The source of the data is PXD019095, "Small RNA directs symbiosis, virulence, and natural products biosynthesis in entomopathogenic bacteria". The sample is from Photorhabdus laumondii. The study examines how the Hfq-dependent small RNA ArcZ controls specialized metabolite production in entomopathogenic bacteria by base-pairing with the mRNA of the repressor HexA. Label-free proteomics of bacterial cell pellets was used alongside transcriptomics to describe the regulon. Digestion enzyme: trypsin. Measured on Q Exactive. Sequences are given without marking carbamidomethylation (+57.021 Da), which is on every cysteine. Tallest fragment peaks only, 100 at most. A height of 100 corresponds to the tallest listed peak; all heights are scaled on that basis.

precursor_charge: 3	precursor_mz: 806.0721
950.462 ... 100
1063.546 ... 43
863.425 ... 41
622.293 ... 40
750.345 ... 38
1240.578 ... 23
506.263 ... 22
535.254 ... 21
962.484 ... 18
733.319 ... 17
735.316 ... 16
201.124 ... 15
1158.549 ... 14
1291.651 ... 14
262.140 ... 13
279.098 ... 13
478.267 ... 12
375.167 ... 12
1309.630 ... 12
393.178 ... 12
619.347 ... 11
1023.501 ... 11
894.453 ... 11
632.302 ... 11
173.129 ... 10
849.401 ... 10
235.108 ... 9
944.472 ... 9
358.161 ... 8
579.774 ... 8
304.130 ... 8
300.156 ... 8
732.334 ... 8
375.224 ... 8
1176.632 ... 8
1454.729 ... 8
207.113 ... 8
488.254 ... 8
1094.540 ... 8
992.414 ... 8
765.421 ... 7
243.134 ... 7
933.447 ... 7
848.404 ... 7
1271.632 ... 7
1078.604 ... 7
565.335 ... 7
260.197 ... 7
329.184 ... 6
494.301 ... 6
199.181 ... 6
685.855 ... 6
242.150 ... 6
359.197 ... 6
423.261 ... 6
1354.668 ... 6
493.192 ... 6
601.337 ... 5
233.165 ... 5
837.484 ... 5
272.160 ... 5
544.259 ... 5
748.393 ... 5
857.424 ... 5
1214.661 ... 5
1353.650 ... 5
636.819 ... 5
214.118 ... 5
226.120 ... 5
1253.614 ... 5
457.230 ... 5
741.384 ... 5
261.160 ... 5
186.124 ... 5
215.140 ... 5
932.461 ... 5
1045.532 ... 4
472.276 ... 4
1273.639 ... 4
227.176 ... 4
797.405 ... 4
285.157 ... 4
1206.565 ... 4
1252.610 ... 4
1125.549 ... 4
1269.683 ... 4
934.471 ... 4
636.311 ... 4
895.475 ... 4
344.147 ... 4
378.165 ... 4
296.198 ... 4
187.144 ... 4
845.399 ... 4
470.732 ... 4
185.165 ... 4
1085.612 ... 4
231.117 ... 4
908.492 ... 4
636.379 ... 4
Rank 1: FSSAIIEDVYDILSLQSCLDK [0.99]
Modified residues: only the fixed ones | Molecular formula: C107H170N24O37S | Error: +2.7 ppm | Bonds covered: 16 of 20 | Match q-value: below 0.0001 | Precursor neutral mass: 2415.194 Da
Annotation: 262.140 y2, 375.224 y3, 535.254 y4, 622.293 y5, 750.345 y6, 950.462 y8, 1063.546 y9, 1176.632 y10, 1291.651 y11, 1454.729 y12, 235.108 b2, 393.178 b4, 506.263 b5, 619.347 b6, 748.393 b7, 863.425 b8, 962.484 b9, 1125.549 b10, 1240.578 b11, 1353.650 b12, 732.334 y6-18, 733.319 y6-17, 932.461 y8-18, 933.447 y8-17, 1045.532 y9-18, 1273.639 y11-18, 304.130 b3-18, 375.167 b4-18, 488.254 b5-18, 601.337 b6-18, 845.399 b8-18, 944.472 b9-18, 207.113 a2, 478.267 a5, 173.129 internal LS-28, 199.181 internal II-28, 201.124 internal LS, 215.140 internal IE-28, 227.176 internal II, 242.150 internal LQ, 243.134 internal IE, 272.160 internal SAI, 279.098 internal YD, 329.184 internal SLQ, 344.147 internal EDV, 358.161 internal IED, 359.197 internal SSAI, 378.165 internal DVY, 457.230 internal IEDV, 493.192 internal DVYD, 1354.668 b12 13C